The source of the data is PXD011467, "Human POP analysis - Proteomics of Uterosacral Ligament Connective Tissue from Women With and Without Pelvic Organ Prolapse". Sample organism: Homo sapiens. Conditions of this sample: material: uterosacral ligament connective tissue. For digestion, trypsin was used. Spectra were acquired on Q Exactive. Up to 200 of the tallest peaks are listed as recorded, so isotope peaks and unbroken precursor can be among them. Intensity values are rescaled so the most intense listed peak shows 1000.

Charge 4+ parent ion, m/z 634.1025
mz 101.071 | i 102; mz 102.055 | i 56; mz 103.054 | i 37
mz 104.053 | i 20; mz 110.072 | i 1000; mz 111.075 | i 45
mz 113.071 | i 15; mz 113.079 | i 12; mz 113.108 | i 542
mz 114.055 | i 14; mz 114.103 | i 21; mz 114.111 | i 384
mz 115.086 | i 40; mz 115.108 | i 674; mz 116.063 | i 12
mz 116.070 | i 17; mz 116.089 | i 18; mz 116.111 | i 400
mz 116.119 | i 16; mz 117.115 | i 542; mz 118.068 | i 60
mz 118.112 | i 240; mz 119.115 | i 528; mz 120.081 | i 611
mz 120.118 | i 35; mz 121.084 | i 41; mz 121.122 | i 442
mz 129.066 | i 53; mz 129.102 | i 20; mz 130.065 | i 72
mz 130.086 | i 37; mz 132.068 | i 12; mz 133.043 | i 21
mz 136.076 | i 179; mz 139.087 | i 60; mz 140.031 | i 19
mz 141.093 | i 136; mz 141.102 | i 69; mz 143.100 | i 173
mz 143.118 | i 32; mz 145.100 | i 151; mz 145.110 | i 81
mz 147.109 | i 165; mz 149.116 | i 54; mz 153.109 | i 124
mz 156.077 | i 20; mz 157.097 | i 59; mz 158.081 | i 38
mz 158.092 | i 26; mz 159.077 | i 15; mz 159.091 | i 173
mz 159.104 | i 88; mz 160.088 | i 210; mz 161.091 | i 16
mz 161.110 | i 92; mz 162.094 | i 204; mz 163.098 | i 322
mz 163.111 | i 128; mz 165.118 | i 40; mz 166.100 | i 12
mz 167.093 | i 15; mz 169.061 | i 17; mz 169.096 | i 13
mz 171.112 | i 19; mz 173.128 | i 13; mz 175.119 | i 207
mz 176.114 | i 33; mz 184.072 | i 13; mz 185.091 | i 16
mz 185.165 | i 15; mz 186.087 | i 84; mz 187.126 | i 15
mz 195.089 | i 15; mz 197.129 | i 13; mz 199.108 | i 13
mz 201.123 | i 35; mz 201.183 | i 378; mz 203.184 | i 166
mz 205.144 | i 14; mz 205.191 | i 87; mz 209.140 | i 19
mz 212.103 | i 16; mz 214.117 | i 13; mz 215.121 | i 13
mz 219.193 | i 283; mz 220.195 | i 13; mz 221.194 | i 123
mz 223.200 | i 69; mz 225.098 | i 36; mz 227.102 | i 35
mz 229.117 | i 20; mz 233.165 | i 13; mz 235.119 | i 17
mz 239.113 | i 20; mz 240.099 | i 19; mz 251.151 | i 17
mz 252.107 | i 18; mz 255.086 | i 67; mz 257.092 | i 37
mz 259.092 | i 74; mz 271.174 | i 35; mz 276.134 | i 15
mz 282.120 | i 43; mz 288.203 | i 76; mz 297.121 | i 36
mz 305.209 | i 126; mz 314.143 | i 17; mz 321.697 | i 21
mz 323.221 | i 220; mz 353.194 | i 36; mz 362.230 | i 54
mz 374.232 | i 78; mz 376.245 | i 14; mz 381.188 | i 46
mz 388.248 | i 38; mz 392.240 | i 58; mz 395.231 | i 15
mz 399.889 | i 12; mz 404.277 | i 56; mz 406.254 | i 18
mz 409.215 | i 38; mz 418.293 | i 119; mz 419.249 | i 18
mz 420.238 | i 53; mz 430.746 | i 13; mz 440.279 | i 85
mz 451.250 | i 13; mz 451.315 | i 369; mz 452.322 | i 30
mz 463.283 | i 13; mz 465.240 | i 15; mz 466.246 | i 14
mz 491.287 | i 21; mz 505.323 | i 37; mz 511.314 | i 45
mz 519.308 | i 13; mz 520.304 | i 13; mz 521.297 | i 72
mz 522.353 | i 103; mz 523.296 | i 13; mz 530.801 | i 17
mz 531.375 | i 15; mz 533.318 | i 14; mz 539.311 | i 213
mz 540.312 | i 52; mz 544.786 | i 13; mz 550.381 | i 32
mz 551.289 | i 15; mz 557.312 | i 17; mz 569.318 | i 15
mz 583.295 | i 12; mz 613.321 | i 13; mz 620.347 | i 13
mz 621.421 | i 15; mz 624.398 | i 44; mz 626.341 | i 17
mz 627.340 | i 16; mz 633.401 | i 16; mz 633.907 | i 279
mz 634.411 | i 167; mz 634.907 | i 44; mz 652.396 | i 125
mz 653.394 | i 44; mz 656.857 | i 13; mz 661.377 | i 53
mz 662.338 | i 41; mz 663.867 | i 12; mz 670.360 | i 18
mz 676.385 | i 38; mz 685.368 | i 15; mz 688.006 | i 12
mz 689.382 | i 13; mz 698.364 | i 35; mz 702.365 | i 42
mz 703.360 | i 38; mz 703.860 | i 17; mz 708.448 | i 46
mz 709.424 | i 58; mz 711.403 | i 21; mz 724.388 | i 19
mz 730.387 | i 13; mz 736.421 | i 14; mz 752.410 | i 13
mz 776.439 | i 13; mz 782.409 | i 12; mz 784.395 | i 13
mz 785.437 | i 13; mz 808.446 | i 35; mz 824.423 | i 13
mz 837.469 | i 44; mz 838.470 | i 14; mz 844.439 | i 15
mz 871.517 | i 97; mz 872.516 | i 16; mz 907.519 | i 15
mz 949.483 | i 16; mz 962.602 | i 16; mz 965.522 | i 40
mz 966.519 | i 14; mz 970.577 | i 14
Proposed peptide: [+304.2054]-SFIGQQFAVGSHVYSVAK[+304.2054], probability 99%
Modifications: an iTRAQ 8-plex tag on the N-terminus and an iTRAQ 8-plex tag on K18
Chemical formula: C103[13C]14H181N29[15N]2O31
Precursor mass error: -5.6 ppm
Explained intensity: 46%
Backbone bonds with an ion: 14 of 17
Protein match: Phosphoglucomutase-like protein 5 (PGM5, Q15124)
Residues: 458-475
Residues the ladder does not order: A8-V9, G10-H12
Fragment ions: immonium Q (101.071), immonium H (110.072), immonium H M+1 (111.075), reporter (113.108), reporter (114.103), reporter (114.111), reporter (115.108), reporter (116.111), reporter (116.119), reporter (117.115), reporter (118.112), reporter (119.115), reporter (120.118), reporter (121.122), immonium Y (136.076), GSH internal (282.120), whole tag (305.209), GQQ internal (314.143), VGSH internal (381.188), b1+ (392.240), y1+ (451.315), y1+ M+1 (452.322), y2-NH3+ (505.323), a2+ (511.314), b2-H2O+ (521.297), y2+ (522.353), b2+ (539.311), b2+ M+1 (540.312), y3+ (621.421), a3+ (624.398), y9++ (626.341), b3+ (652.396), b3+ M+1 (653.394), y4+ (708.448), b4+ (709.424), y11++ (711.403), y12-NH3++ (776.439), b12++ (782.409), b5+ (837.469), b5+ M+1 (838.470), y5+ (871.517), y5+ M+1 (872.516), b6+ (965.522), b6+ M+1 (966.519), y6+ (970.577)